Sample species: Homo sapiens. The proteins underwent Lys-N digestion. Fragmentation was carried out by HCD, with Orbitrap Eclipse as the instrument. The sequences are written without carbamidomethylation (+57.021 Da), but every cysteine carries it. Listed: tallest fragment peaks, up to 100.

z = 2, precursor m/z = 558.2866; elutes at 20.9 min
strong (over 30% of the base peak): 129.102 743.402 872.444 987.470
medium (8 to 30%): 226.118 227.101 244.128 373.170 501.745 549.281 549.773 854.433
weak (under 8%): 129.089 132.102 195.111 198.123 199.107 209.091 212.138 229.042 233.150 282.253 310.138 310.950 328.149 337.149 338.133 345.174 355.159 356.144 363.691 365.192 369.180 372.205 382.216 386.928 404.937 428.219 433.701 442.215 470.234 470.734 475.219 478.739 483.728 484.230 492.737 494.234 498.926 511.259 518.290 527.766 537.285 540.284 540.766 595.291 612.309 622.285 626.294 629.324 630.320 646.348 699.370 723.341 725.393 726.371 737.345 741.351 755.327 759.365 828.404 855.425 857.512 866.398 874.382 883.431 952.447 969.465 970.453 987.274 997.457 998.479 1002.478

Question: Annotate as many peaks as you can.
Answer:
m/z 132.102: y1
m/z 226.118: b2-H2O
m/z 227.101: b2-NH3
m/z 233.150: y2
m/z 244.128: b2
m/z 345.174: a3
m/z 355.159: b3-H2O
m/z 356.144: b3-NH3
m/z 363.691: y6-NH3++
m/z 369.180: b6-NH3++
m/z 372.205: y6++
m/z 373.170: b3
m/z 382.216: internal-PQR
m/z 433.701: b7-NH3++
m/z 442.215: b7++
m/z 484.230: b8-NH3++
m/z 492.737: b8++
m/z 494.234: y8++
m/z 511.259: internal-EPQR
m/z 518.290: y4
m/z 549.281: prec-H2O++
m/z 549.773: prec-NH3++
m/z 612.309: internal-PQRET
m/z 629.324: y5-NH3
m/z 646.348: y5
m/z 725.393: y6-H2O
m/z 726.371: y6-NH3
m/z 743.402: y6
m/z 854.433: y7-H2O
m/z 855.425: y7-NH3
m/z 866.398: b7-NH3
m/z 872.444: y7
m/z 883.431: b7
m/z 969.465: y8-H2O
m/z 970.453: y8-NH3
m/z 987.470: y8

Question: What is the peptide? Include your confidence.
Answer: KDEPQRETL
ID confidence: 99%

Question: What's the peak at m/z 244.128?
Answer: Identity of m/z 244.128: b2 - the first 2 residues (KD), charge 1+.